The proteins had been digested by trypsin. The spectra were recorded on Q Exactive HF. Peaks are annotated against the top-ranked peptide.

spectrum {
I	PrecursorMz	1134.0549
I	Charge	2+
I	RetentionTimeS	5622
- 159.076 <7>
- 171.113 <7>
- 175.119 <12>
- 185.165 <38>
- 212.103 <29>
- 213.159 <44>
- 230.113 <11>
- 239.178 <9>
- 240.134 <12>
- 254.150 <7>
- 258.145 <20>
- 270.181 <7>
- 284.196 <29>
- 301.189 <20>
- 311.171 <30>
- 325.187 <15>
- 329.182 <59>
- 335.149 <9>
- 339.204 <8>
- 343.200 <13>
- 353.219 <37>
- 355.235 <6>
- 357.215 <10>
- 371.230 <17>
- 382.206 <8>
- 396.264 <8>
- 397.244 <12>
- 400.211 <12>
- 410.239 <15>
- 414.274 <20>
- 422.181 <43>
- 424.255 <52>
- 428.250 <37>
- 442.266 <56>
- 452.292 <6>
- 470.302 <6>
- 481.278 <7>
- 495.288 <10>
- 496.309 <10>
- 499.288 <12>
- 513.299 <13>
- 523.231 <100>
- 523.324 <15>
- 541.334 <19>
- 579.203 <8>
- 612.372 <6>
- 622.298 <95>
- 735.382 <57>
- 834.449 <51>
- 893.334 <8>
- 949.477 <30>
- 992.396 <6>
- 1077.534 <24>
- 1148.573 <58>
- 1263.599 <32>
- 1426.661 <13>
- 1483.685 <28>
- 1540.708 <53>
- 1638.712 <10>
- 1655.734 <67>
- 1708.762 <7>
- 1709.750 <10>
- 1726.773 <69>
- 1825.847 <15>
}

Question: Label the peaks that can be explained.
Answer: int(AS) (159.076), int(AV) (171.113), y1 (175.119), a2 (185.165), int(ASA-18) (212.103), b2 (213.159), int(ASA) (230.113), int(SAV-18) (240.134), int(SAV) (258.145), b3 (284.196), int(ASAV) (329.182), y2 (335.149), int(IASA) (343.200), b4-18 (353.219), b4 (371.230), a5 (414.274), y3 (422.181), b5-18 (424.255), b5 (442.266), y4 (523.231), b6-18 (523.324), b6 (541.334), b7 (612.372), y5 (622.298), y6 (735.382), y7 (834.449), y8 (949.477), y9 (1077.534), y10 (1148.573), y11 (1263.599), y12 (1426.661), y13 (1483.685), y14 (1540.708), y15-17 (1638.712), y15 (1655.734), y16-18 (1708.762), y16-17 (1709.750), y16 (1726.773), y17 (1825.847)

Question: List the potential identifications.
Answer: {"VIASAVAN[Deamidated]GGYDAQDVIVTSC[Carbamidomethyl]R": "confident"}

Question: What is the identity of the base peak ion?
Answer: The peak at m/z 523.231 is y4: the last 4 residues (TSCR), charge 1+.